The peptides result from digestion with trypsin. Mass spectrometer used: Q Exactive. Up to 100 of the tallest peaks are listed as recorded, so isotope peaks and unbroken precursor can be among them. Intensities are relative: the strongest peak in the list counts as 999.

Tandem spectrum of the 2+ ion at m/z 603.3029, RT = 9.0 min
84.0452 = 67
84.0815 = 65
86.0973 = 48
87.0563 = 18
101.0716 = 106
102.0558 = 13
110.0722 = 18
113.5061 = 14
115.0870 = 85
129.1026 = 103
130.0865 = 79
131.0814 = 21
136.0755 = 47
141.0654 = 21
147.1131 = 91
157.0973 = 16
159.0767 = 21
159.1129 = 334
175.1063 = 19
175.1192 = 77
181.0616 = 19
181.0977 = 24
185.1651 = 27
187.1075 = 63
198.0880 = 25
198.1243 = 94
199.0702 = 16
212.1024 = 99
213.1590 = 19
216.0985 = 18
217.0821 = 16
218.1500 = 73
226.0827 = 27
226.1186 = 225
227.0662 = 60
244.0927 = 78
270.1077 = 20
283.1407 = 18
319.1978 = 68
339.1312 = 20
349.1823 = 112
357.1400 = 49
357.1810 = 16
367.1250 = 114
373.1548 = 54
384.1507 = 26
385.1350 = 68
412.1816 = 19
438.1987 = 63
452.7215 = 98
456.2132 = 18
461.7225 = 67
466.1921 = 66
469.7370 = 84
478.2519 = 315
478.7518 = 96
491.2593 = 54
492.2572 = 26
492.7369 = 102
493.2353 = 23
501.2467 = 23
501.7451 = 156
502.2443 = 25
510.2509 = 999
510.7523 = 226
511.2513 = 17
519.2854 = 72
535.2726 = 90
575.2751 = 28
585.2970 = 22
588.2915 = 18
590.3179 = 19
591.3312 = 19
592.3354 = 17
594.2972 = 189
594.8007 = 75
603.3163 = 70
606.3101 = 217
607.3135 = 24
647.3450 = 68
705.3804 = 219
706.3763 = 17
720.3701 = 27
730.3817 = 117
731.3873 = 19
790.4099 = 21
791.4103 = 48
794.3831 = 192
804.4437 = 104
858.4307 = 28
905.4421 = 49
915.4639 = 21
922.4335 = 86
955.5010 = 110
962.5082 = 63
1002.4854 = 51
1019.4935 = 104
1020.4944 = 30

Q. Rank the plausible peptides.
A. QDGTVVASETAK
Match probability: 0.99

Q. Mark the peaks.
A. [(705.3804, "y7+"), (606.3101, "y6+"), (594.2972, "prec-H2O++"), (101.0716, "a1+"), (804.4437, "y8+"), (129.1026, "y1-H2O+"), (147.1131, "y1+"), (535.2726, "y5+"), (130.0865, "y1-NH3+"), (244.0927, "b2+"), (594.8007, "prec-H2O++ M+1"), (218.1500, "y2+"), (385.1350, "b4-NH3+"), (319.1978, "y3+"), (84.0452, "E-H2O immonium"), (84.0815, "K-NH3 immonium"), (962.5082, "y10+"), (227.0662, "b2-NH3+"), (226.0827, "b2-H2O+"), (384.1507, "b4-H2O+"), (607.3135, "y6+ M+1"), (216.0985, "a2+"), (102.0558, "E immonium")]

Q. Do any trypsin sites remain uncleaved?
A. It has none.

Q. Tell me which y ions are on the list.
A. y1, y2, y3, y5, y6, y7, y8 and y10.

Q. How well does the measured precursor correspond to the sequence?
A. The theoretical m/z is 603.3040, which gives an error of -1.9 ppm.